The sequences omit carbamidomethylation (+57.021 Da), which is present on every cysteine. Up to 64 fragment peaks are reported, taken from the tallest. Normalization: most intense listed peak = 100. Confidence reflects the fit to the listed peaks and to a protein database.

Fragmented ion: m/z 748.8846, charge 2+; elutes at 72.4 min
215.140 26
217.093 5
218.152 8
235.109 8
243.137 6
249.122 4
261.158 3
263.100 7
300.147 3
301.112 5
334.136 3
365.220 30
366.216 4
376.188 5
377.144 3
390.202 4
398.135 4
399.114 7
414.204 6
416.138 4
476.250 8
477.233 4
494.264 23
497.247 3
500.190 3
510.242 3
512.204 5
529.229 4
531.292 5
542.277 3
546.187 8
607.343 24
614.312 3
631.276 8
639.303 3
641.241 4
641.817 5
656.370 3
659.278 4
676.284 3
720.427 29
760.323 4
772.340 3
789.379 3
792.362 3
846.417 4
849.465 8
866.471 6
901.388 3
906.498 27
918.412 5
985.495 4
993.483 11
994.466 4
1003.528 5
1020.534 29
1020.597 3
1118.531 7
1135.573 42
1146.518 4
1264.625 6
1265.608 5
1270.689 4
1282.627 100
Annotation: y2 +AK at 218.152; y3 +F at 365.220; y4 +E at 494.264; y5 +L at 607.343; y6 +L at 720.427; y7 +E at 849.465; y8 +G at 906.498; y9 +N at 1020.534; y10 +D at 1135.573; y11 +F at 1282.627; y11++ at 641.817; b2 +TI at 215.140; b4 +FD at 477.233; b9 at 1003.528; y4-H2O at 476.250; y10-NH3 at 1118.531; y11-H2O at 1264.625; y11-NH3 at 1265.608; b6-NH3 at 631.276; b7-NH3 at 760.323; b9-H2O at 985.495; FD-CO internal at 235.109; IF internal at 261.158; FD internal at 263.100; NGE internal at 301.112; IFD internal at 376.188; FDN internal at 377.144; LEF internal at 390.202; DNGE internal at 416.138
Candidates, best first: {"TIFDNGELLEFAK": "confident, 99%"}
Modifications: none
Chemical formula: C69H105N15O22
Error: -0.8 ppm
Residues the ladder does not order: T1-I2, A12-K13

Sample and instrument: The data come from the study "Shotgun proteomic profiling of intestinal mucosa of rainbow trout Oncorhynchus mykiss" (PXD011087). The sample is from Oncorhynchus mykiss. Digestion enzyme: trypsin. MS/MS acquired on TripleTOF 5600.